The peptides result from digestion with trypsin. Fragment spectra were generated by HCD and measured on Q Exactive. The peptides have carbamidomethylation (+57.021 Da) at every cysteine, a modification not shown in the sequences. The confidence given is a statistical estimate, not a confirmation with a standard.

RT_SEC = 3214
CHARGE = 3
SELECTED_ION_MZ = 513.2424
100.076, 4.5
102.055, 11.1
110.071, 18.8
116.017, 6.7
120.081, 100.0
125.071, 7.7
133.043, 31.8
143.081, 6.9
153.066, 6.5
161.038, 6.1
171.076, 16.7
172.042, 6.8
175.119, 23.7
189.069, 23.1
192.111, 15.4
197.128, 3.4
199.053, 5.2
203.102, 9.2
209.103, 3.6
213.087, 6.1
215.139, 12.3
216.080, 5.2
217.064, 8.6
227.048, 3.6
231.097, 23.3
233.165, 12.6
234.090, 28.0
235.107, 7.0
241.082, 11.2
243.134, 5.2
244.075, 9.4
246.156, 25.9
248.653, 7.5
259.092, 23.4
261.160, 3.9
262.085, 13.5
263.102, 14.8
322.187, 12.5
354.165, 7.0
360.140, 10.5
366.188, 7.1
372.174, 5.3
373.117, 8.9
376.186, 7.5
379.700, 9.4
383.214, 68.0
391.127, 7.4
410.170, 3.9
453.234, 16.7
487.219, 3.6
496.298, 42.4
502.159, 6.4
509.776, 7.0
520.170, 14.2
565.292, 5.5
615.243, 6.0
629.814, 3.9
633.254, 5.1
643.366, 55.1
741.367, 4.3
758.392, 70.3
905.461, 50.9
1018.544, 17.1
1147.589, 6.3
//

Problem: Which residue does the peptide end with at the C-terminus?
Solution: Residue: arginine (R).

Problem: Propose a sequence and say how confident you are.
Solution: CTEELFDFLHAR - very high, 99%

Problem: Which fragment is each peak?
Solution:
- Imm-E, 102.055
- Imm-H, 110.071
- Imm-F, 120.081
- a1, 133.043
- y1, 175.119
- y3²⁺, 192.111
- int(TE-CO), 203.102
- int(HA), 209.103
- int(TE-H2O), 213.087
- int(EL-CO), 215.139
- int(TE), 231.097
- int(LF-CO), 233.165
- a2, 234.090
- int(FD-CO), 235.107
- int(EE-H2O), 241.082
- int(EL), 243.134
- b2-H2O, 244.075
- y2, 246.156
- y4²⁺, 248.653
- int(EE), 259.092
- int(LF), 261.160
- b2, 262.085
- int(FD), 263.102
- y5²⁺, 322.187
- int(EEL-H2O), 354.165
- int(TEE), 360.140
- y3-NH3, 366.188
- int(EEL), 372.174
- b3-H2O, 373.117
- int(LFD), 376.186
- y6²⁺, 379.700
- y3, 383.214
- b3, 391.127
- int(FDF), 410.170
- y7²⁺, 453.234
- y4, 496.298
- b4-H2O, 502.159
- y8²⁺, 509.776
- b4, 520.170
- y9-H2O²⁺, 565.292
- b5-H2O, 615.243
- y10-H2O²⁺, 629.814
- b5, 633.254
- y5, 643.366
- y6-NH3, 741.367
- y6, 758.392
- y7, 905.461
- y8, 1018.544
- y9, 1147.589

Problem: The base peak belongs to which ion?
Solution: The peak at m/z 120.081 is Imm-F: the immonium ion of phenylalanine.

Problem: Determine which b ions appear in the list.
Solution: b2, b3, b4 and b5.

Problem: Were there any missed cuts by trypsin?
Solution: Zero missed sites.

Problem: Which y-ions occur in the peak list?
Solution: y1, y2, y3, y4, y5, y6, y7, y8 and y9.